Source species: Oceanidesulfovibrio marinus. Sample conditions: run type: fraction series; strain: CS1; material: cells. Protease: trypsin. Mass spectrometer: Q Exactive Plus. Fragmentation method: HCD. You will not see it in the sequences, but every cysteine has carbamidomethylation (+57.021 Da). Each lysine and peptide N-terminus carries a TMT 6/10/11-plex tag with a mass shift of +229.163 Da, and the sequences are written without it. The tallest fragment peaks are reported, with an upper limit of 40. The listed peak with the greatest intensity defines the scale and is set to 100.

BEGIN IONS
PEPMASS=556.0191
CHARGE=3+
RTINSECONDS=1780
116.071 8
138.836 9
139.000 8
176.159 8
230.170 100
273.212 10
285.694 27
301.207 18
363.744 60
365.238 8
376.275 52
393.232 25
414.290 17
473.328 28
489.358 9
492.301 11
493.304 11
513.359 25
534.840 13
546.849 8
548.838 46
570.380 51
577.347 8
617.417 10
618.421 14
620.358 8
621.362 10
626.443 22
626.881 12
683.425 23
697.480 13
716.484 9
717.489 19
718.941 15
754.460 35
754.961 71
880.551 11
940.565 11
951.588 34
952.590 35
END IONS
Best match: ALVLAQDRPPK (very high, 99%)
Modifications: only the fixed ones; Chemical formula: C70[13C]8H134N18[15N]2O19; Calculated monoisotopic mass: 1665.0343 Da; Precursor mass error: +0.7 ppm; Protein: D-glycero-beta-D-manno-heptose-7-phosphate kinase (rfaE1, A0ABX6NK64); Position in protein: 179-189; Taxon: Oceanidesulfovibrio marinus; Observed mass: 1665.035 Da
Ions assigned: 230.17 is cleaved tag | 363.74 is y4^2 | 376.28 is y1 | 570.38 is y3 | 548.84 is b8^2 | 473.33 is y2 | 285.69 is y3^2 | 513.36 is b3 | 683.43 is y10^2 | 626.44 is b4 | 301.21 is b1 | 414.29 is b2 | 697.48 is b5 | 626.88 is y9^2 | 940.57 is b7 | 273.21 is a1 | 577.35 is y8^2